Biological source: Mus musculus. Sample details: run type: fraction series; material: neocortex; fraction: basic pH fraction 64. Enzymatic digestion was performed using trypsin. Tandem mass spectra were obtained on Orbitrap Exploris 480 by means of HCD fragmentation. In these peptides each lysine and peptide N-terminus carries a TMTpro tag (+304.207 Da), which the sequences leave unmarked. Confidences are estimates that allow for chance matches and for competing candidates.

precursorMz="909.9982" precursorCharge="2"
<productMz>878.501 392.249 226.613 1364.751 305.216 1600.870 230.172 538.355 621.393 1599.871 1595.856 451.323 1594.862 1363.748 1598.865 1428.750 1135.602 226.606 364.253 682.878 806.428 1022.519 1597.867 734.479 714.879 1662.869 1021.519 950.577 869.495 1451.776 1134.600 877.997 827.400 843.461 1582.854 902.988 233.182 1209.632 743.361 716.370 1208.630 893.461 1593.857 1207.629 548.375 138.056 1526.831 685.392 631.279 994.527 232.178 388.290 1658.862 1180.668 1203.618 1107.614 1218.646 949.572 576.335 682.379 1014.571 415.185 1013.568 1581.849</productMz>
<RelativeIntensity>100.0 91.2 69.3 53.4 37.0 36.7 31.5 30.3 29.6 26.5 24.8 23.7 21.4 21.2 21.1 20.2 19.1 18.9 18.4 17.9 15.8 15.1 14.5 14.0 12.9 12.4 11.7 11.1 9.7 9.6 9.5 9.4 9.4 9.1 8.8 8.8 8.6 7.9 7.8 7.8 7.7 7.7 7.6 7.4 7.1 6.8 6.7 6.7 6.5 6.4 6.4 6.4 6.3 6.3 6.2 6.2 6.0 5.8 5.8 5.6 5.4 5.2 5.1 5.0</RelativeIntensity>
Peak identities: 451.32 = y1; 538.36 = y2; 685.39 = y3; 1013.57 = y6; 392.25 = b1; 576.34 = b3; 806.43 = b5; 893.46 = b6; 1021.52 = b7; 1134.60 = b8; 621.39 = y3-CH4SO; 734.48 = y4-CH4SO; 949.57 = y6-CH4SO; 1363.75 = y10-CH4SO; 364.25 = a1; 878.00 = p-CH4SO++; 415.19 = PSTE internal; 305.22 = whole tag; 1014.57 = y6 isotope
Hits:
1. SPSTESQLM(ox)SK - confident, 99%
Modifications: oxidation on M9; Elemental formula: C64[13C]14H133N15[15N]4O27S; Calculated mass: 1817.9690 Da; Matched intensity: 33%; Bond coverage: 8 of 10; From protein: Beta-adducin (Add2, Q9QYB8); Residues the ladder does not order: P2-S3, T4-E5